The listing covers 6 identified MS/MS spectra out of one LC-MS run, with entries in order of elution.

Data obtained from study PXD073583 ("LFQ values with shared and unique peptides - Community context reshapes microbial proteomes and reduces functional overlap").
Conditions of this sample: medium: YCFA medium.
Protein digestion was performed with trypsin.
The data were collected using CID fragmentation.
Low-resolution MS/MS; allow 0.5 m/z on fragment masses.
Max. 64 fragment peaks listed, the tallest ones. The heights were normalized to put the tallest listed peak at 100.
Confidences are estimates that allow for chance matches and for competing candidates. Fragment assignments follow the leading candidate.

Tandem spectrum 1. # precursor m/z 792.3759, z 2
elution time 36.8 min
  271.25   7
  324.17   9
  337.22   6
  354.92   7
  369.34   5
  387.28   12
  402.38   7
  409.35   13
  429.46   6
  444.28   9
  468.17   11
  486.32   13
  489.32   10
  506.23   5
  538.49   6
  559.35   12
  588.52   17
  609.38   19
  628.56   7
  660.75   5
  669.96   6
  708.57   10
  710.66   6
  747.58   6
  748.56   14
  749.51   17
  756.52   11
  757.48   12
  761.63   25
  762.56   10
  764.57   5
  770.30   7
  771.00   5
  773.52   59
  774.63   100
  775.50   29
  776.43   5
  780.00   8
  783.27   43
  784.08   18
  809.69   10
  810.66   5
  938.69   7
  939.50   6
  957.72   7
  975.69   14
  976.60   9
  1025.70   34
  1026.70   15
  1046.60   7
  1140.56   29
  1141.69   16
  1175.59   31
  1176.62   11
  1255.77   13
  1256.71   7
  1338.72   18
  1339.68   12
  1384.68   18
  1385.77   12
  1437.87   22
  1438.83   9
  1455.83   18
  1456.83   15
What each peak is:
409.35: y(3) +YVK
538.49: y(4) +E
609.38: y(5) +A
708.57: y(6) +V
809.69: y(7) +T
938.69: y(8) +E
1025.70: y(9) +S
1140.56: y(10) +D
1255.77: y(11) +D
1384.68: y(12) +E
1455.83: y(13) +A
444.28: b(4)
559.35: b(5) +D
975.69: b(9)
1046.60: b(10) +A
1175.59: b(11) +E
588.52: b(11) 2+
1338.72: b(12) +Y
669.96: b(12) 2+
1437.87: b(13) +V
757.48: b(7)-H2O
957.72: b(9)-H2O
747.58: a(7)
783.27: p-H2O 2+
810.66: y(7) M+1
976.60: b(9) M+1
1026.70: y(9) M+1
1141.69: y(10) M+1
1176.62: b(11) M+1
1256.71: y(11) M+1
1339.68: b(12) M+1
1385.77: y(12) M+1
1438.83: b(13) M+1
1456.83: y(13) M+1
Proposed peptide: KAEDDSETVAEYVK (confidence 99%)
Precursor mass error: +0.6 ppm
Protein: Oligopeptide transport system permease protein (SAMN02745229_00302, A0A1M5QH15)
Location: 97-110
Protein's organism: Butyrivibrio fibrisolvens

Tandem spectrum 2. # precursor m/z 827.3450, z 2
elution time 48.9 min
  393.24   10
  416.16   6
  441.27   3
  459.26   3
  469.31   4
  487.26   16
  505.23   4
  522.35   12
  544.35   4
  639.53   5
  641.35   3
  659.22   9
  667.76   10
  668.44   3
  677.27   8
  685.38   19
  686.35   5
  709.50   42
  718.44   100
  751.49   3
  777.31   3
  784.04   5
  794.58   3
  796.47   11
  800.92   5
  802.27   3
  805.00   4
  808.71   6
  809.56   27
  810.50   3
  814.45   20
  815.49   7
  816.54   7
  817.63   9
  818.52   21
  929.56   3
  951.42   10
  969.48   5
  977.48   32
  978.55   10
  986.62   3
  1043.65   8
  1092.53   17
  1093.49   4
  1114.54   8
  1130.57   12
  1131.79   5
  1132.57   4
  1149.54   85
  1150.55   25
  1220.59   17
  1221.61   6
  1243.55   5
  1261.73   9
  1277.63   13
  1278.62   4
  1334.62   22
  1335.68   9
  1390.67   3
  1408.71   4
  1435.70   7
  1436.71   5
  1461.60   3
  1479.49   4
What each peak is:
393.24: y(3) +FAR
522.35: y(4) +E
685.38: y(5) +Y
814.45: y(6) +E
977.48: y(7) +Y
1092.53: y(8) +D
1149.54: y(9) +G
1220.59: y(10) +A
1277.63: y(11) +G
639.53: y(11) 2+
1334.62: y(12) +G
667.76: y(12) 2+
1435.70: y(13) +T
718.44: y(13) 2+
784.04: y(14) 2+ +M
505.23: b(6)
677.27: b(8) +GD
969.48: b(10) +YE
1408.71: b(13) +YEF
1479.49: b(14) +A
796.47: y(6)-H2O
709.50: y(13)-H2O 2+
416.16: b(5)-H2O
487.26: b(6)-H2O
544.35: b(7)-H2O
659.22: b(8)-H2O
951.42: b(10)-H2O
1114.54: b(11)-H2O
1243.55: b(12)-H2O
1390.67: b(13)-H2O
1461.60: b(14)-H2O
818.52: p-H2O 2+
686.35: y(5) M+1
815.49: y(6) M+1
978.55: y(7) M+1
1093.49: y(8) M+1
1150.55: y(9) M+1
1221.61: y(10) M+1
1278.62: y(11) M+1
1335.68: y(12) M+1
1436.71: y(13) M+1
Proposed peptide: SMTGGAGDYEYEFAR (confidence 99%)
Precursor mass error: -1.4 ppm
Protein: Elongation factor G (SAMN02745229_02341, A0A1M5ZJ88)
Location: 655-669
Protein's organism: Butyrivibrio fibrisolvens

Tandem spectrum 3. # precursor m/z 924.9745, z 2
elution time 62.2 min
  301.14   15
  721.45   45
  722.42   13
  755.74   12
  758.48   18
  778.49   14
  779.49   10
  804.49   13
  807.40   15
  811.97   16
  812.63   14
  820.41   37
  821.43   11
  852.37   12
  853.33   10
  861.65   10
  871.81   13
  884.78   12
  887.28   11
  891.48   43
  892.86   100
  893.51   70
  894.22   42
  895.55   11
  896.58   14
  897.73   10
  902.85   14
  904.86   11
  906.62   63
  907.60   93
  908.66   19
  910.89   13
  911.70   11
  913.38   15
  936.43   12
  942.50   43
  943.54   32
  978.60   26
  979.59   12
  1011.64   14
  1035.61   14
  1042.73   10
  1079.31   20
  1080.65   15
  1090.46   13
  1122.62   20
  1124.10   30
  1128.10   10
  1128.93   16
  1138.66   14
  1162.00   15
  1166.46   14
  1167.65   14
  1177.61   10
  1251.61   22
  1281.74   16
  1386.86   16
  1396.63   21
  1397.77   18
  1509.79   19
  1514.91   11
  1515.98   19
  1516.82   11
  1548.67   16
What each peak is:
721.45: y(7)
820.41: y(8) +V
891.48: y(9) +A
978.60: y(10) +S
1166.46: y(12) +ST
1281.74: y(13) +D
1396.63: y(14) +D
1509.79: y(15) +L
755.74: y(15) 2+
811.97: y(16) 2+ +I
871.81: b(8)
1011.64: b(10)-H2O
722.42: y(7) M+1
821.43: y(8) M+1
979.59: y(10) M+1
Proposed peptide: ILILDDSTSAVDTATDAK (confidence 99%)
Precursor mass error: -1.1 ppm

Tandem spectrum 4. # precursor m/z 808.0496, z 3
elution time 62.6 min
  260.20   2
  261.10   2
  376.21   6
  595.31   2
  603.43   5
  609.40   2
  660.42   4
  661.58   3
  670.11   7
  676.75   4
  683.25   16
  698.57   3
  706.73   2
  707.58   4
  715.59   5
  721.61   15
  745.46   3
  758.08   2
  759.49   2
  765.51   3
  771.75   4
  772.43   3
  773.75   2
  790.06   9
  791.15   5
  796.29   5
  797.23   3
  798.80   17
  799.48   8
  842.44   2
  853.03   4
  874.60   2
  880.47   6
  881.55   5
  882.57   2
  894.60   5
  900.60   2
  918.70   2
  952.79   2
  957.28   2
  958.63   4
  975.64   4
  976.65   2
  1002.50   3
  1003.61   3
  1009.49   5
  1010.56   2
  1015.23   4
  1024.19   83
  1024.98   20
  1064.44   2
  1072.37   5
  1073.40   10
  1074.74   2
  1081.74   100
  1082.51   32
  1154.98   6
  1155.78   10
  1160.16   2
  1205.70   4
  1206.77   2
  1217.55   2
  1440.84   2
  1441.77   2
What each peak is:
260.20: y(2) +LK
660.42: y(6)
880.47: y(8) +GY
1009.49: y(9) +E
1205.70: y(11) +PV
603.43: y(11) 2+
745.46: y(13) 2+ +HF
853.03: y(15) 2+ +NT
918.70: y(16) 2+ +M
975.64: y(17) 2+ +N
1024.19: y(18) 2+ +P
683.25: y(18) 3+
1081.74: y(19) 2+ +D
721.61: y(19) 3+
1154.98: y(20) 2+ +F
376.21: b(3) +IFD
1217.55: b(10)
609.40: b(10) 2+
707.58: b(12) 2+ +PV
1010.56: y(9) M+1
1206.77: y(11) M+1
Proposed peptide: IFDPNMNTHFPVEGYSTPDLK (confidence 99%)
Precursor mass error: -1.7 ppm
Protein: Diguanylate cyclase (GGDEF) domain-containing protein (SAMN02745229_01050, A0A1M5WKE3)
Location: 355-375
Protein's organism: Butyrivibrio fibrisolvens

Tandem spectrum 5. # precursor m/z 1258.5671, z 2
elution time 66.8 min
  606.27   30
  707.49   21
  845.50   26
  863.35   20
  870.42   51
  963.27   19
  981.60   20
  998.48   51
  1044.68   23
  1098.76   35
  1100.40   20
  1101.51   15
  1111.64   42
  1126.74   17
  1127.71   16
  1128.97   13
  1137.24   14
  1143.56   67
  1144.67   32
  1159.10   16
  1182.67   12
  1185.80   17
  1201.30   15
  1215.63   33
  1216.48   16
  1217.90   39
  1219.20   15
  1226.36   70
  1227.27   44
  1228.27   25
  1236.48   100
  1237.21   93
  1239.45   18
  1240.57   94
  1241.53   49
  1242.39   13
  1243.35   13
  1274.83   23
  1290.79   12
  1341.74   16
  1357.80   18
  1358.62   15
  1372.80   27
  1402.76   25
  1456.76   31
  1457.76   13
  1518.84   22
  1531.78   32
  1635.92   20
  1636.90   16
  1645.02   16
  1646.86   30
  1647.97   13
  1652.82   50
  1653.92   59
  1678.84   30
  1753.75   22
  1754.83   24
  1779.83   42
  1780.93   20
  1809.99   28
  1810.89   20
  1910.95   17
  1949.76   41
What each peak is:
707.49: y(7)
870.42: y(8) +Y
998.48: y(9) +Q
1111.64: y(10) +L
1402.76: y(12) +QY
1531.78: y(13) +E
1678.84: y(14) +M(ox)
1779.83: y(15) +T
1949.76: y(17) +GL
1518.84: b(12)
1646.86: b(13) +Q
1910.95: b(15) +YT
606.27: b(5)-H2O or y(6)
1647.97: b(13) M+1
1780.93: y(15) M+1
Proposed peptide: M(ox)QYQGLTM(ox)EQYLQYTGTTAEK (confidence 99%)
Precursor mass error: -2.0 ppm
Protein: Trigger factor (tig, A0A1M6FL79)
Location: 323-343
Protein's organism: Butyrivibrio fibrisolvens

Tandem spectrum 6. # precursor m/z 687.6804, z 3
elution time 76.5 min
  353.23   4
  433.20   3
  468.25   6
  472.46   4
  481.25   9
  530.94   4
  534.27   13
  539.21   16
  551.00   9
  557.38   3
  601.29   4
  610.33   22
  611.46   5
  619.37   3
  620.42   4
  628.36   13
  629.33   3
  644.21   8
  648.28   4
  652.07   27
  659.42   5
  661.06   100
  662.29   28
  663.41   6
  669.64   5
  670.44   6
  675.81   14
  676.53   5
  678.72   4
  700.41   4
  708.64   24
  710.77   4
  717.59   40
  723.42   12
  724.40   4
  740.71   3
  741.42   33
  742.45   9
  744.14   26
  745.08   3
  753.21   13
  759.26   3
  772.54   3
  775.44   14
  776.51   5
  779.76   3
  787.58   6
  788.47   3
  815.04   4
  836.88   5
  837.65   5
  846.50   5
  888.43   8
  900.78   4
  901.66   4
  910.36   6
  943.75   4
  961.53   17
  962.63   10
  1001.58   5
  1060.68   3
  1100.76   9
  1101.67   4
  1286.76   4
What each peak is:
433.20: y(3) +EER
534.27: y(4) +T
775.44: y(6) +IQ
961.53: y(7) +W
481.25: y(7) 2+
1060.68: y(8) +V
530.94: y(8) 2+
661.06: y(10) 2+ +PY
717.59: y(11) 2+ +I
753.21: y(12) 2+ +A
557.38: b(5)
628.36: b(6) +A
741.42: b(7) +I
1001.58: b(9) +PY
551.00: b(10) 2+ +V
1286.76: b(11) +W
700.41: b(12) 2+ +I
815.04: b(14) 2+ +QT
652.07: y(10)-H2O 2+
708.64: y(11)-H2O 2+
744.14: y(12)-H2O 2+
353.23: b(3)-H2O
468.25: b(4)-H2O
539.21: b(5)-H2O
610.33: b(6)-H2O
723.42: b(7)-H2O
611.46: b(6)-H2O M+1
629.33: b(6) M+1
742.45: b(7) M+1
776.51: y(6) M+1
962.63: y(7) M+1
Proposed peptide: EIQDAAIPYVWIQTEER (confidence 99%)
Precursor mass error: -1.0 ppm
Protein: DNA-directed RNA polymerase subunit beta (rpoB, A0A1M5ZRY5)
Location: 321-337
Protein's organism: Butyrivibrio fibrisolvens